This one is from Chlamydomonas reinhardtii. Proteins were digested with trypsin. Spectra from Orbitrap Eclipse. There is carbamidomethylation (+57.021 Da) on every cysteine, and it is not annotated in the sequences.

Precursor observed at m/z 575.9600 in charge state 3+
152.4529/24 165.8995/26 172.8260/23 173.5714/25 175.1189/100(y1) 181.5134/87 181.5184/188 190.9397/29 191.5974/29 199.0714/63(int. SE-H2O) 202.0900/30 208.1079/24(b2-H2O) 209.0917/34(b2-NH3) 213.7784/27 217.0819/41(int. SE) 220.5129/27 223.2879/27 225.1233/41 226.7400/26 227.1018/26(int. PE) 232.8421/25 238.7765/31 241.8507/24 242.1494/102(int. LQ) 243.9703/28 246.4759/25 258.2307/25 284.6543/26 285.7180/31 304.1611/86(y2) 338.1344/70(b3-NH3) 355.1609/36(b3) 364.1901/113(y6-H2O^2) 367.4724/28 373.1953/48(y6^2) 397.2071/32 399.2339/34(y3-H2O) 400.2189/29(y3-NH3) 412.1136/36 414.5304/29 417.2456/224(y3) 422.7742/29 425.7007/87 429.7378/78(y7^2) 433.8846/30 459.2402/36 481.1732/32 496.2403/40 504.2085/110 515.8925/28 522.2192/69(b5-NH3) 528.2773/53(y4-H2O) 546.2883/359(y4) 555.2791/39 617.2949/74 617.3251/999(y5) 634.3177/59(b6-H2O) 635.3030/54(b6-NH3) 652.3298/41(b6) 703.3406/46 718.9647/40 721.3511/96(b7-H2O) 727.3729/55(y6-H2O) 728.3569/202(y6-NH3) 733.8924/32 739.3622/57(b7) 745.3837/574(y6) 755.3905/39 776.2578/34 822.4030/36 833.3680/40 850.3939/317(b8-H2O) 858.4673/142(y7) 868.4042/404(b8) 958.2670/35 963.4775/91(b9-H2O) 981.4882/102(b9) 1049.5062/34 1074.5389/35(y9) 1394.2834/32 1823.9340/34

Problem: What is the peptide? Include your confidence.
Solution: QPEPSLSELQAEIER, almost certain

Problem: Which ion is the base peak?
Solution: m/z 617.3251 = y5; the last 5 residues (AEIER), charge 1+.

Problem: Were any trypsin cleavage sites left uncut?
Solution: None present.